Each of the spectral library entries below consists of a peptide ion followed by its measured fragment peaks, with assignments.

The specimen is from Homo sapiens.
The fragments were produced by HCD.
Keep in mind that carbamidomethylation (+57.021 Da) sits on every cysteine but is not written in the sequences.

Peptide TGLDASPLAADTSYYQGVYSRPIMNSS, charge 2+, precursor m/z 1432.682
239.539 : 82
244.097 : 101
282.181 : 85 internal-PLA
300.926 : 88
374.237 : 145
439.185 : 128
517.645 : 116
527.245 : 175 b6-H2O
545.255 : 182 b6
577.664 : 116
624.385 : 163
632.371 : 118
648.308 : 147 y6
755.402 : 151 b8
804.408 : 143 y7
826.429 : 146 b9
891.436 : 374 y8
1054.508 : 729 y9
1083.536 : 194
1161.050 : 236
1189.562 : 175
1205.543 : 165
1210.587 : 1000 y11
1338.649 : 391 y12
1353.678 : 153
1369.657 : 422
1501.717 : 603 y13
1664.758 : 435 y14
1684.813 : 185
1711.894 : 166
1751.826 : 234 y15
1752.790 : 427
1852.847 : 357 y16
1949.882 : 163 y17-H2O
1967.881 : 463 y17
1968.898 : 747 y17 isotope
2038.931 : 558 y18
2039.912 : 835
2109.929 : 443 y19
2110.961 : 470
2111.937 : 242
2320.099 : 387 y21
2321.087 : 884 y21 isotope
2408.088 : 196
ID confidence: very strong, 99%

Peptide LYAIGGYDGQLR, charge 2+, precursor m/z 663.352
120.082 : 11
129.104 : 23
136.077 : 289 Imm-Y
144.093 : 11
147.115 : 14
157.135 : 105 internal-AI-CO
175.121 : 38 y1
185.131 : 21 internal-AI
187.074 : 12
226.120 : 14
227.104 : 21
235.109 : 21 internal-YA
249.135 : 20
249.161 : 469 a2
260.287 : 15
266.950 : 13
277.157 : 473 b2
288.207 : 17 y2
327.129 : 17
345.142 : 15
348.194 : 373 b3
349.147 : 14
405.216 : 31 internal-YAIG
433.286 : 29
440.213 : 24
473.286 : 218 y4
558.308 : 93
571.357 : 23
588.316 : 67 y5
607.301 : 24
756.530 : 20
799.518 : 76
808.401 : 170 y7
848.403 : 30 y8-NH3
865.422 : 1000 y8
867.415 : 52
870.560 : 121
955.660 : 18
978.512 : 309 y9
983.656 : 26
1049.545 : 385 y10
ID confidence: very strong, 99%

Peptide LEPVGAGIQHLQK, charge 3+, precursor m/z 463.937
110.072 : 123 Imm-H
120.082 : 165
129.103 : 328 y1-H2O
130.087 : 128 y1-NH3
136.077 : 133
143.119 : 60
147.114 : 224 y1
169.135 : 1000 internal-PV-CO
175.120 : 83
183.150 : 94
185.166 : 97
197.130 : 357 internal-PV
211.145 : 92
213.161 : 131
215.140 : 948 a2
217.102 : 337
243.135 : 394 b2
245.097 : 166
248.162 : 55
254.151 : 138 internal-PVG
257.162 : 72 y2-H2O
258.146 : 111 y2-NH3
271.178 : 69
272.173 : 165
275.173 : 106 y2
283.144 : 66
297.193 : 66
325.189 : 169 internal-PVGA
360.032 : 61
361.028 : 95
361.245 : 207
379.211 : 89 internal-IQH
382.210 : 99 internal-PVGAG
383.227 : 297 y11(3+)
388.257 : 143 y3
412.245 : 69 y7(2+)
438.274 : 65
460.316 : 99
470.207 : 55
476.275 : 392 y9(2+)
525.318 : 223 y4
525.810 : 172 y10(2+)
564.292 : 110
571.386 : 310
574.336 : 325 y11(2+)
607.387 : 99
613.350 : 90
614.347 : 148
618.350 : 120
635.375 : 55
636.354 : 106 y5-NH3
644.377 : 75
653.380 : 158 y5
677.377 : 216
685.429 : 407
713.418 : 72
760.418 : 55
765.415 : 62
805.437 : 125
823.480 : 253 y7
830.448 : 333
894.518 : 56 y8
951.543 : 645 y9
1050.610 : 124 y10
ID confidence: very strong, 99%

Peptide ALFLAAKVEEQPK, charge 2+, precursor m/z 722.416
104.053 : 69
110.072 : 243
120.081 : 837 Imm-F
129.103 : 518 y1-H2O
130.086 : 98 y1-NH3
136.076 : 66
147.058 : 85
147.113 : 267 y1
157.134 : 461 a2
175.054 : 417
185.128 : 558 b2
226.156 : 109 y2-H2O
233.164 : 114 internal-LF-CO
244.166 : 792 y2
246.090 : 259
257.124 : 74
261.160 : 109 internal-LF
287.175 : 124
309.524 : 69
332.197 : 1000 b3
355.199 : 94 y3-NH3
372.225 : 102 y3
387.157 : 70
403.234 : 123 internal-FLAA
417.287 : 104 a4
427.192 : 98
445.205 : 280
445.283 : 232 b4
488.324 : 73 a5
500.276 : 87 y9(2+)
501.267 : 69 y4
516.319 : 128 b5
550.235 : 199
556.819 : 122 y10(2+)
574.263 : 80
587.358 : 98 b6
592.272 : 70
623.425 : 71
630.342 : 396
630.854 : 316
670.318 : 72
685.358 : 80
703.352 : 231
729.376 : 351 y6
805.717 : 86
809.335 : 69
815.523 : 104
838.378 : 102
857.467 : 337 y7
859.207 : 73
863.955 : 67
928.512 : 695 y8
984.507 : 89
999.551 : 832 y9
1035.472 : 137
1036.466 : 221
1099.464 : 279
1100.482 : 126
1112.627 : 274 y10
1201.663 : 81
1256.113 : 82
1259.700 : 137 y11
1260.683 : 79
1452.691 : 80
ID confidence: very strong, 99%

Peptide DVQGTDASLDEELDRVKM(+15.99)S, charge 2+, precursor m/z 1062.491
101.071 : 70 Imm-Q
129.103 : 59
175.119 : 34
187.108 : 138 a2
210.078 : 233
215.103 : 123 b2
228.133 : 44 internal-VQ
244.166 : 39
253.085 : 60 y2
302.378 : 59
343.162 : 128 b3
381.181 : 133 y3
400.183 : 41 b4
402.162 : 54 internal-QGTD
501.226 : 49 b5
616.252 : 40 b6
636.354 : 96 y5
646.350 : 40
669.282 : 37 b7-H2O
687.289 : 110 b7
721.696 : 35
751.371 : 113 y6
754.871 : 47 y13(2+)
756.320 : 36 b8-H2O
812.381 : 42 y14(2+)
829.390 : 46
862.901 : 35 y15(2+)
864.471 : 133 y7
891.413 : 213 y16(2+)
946.436 : 56 y17-H2O(2+)
946.927 : 227 y17-NH3(2+)
955.440 : 116 y17(2+)
956.988 : 35
972.978 : 42 y18-CH4SO(2+)
978.519 : 34
985.460 : 36
993.494 : 112 y8
1001.458 : 56 b18-NH3(2+)
1004.981 : 188 y18(2+)
1009.978 : 48 b18(2+)
1014.496 : 38
1021.493 : 132
1021.980 : 118
1030.495 : 1000 parent-CH4SO(2+)
1037.791 : 159
1038.036 : 104
1038.521 : 88
1043.485 : 41
1044.489 : 62
1053.493 : 391 parent-H2O(2+)
1122.551 : 142 y9
1173.581 : 48 y10-CH4SO
1185.626 : 39
1190.654 : 38
1237.575 : 255 y10
1350.660 : 117 y11
1373.682 : 48 y12-CH4SO
1437.686 : 179 y12
1445.712 : 33
1508.724 : 149 y13
1623.734 : 48 y14
1724.794 : 40 y15
1743.790 : 59 b16
1781.808 : 127 y16
ID confidence: very strong, 99%

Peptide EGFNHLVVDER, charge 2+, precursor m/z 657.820
110.072 : 83 Imm-H
115.087 : 11
116.071 : 14
120.081 : 111 Imm-F
129.102 : 55
136.076 : 11
158.093 : 33 y1-NH3
169.061 : 13 b2-H2O
175.119 : 252 y1
185.165 : 18
212.103 : 55
216.098 : 40
226.119 : 13
233.129 : 13
233.165 : 17
235.083 : 19
251.151 : 33 internal-HL
252.109 : 18 internal-NH
261.124 : 30
269.125 : 38
284.010 : 12
286.151 : 54 y2-H2O
287.134 : 76 y2-NH3
304.162 : 1000 y2
315.040 : 28
325.188 : 18
332.209 : 18
365.193 : 15 internal-NHL
374.209 : 11
385.153 : 15
419.190 : 39 y3
518.259 : 65 y4
522.212 : 47
523.241 : 12
539.236 : 59
540.231 : 51
550.207 : 34
557.247 : 19 a5
564.316 : 13
567.232 : 103 b5-H2O
568.226 : 56
585.243 : 34 b5
617.326 : 200 y5
635.300 : 16
640.307 : 17
645.360 : 40
648.817 : 12 parent-H2O(2+)
652.315 : 26
653.310 : 37
661.328 : 12
663.293 : 39
670.334 : 34 a6
671.321 : 11
680.316 : 94 b6-H2O
698.329 : 71 b6
730.411 : 178 y6
762.360 : 14
779.388 : 31 b7-H2O
780.390 : 35
797.393 : 16 b7
867.470 : 43 y7
982.514 : 11
993.473 : 33 b9-H2O
1011.487 : 17 b9
ID confidence: strong, 90%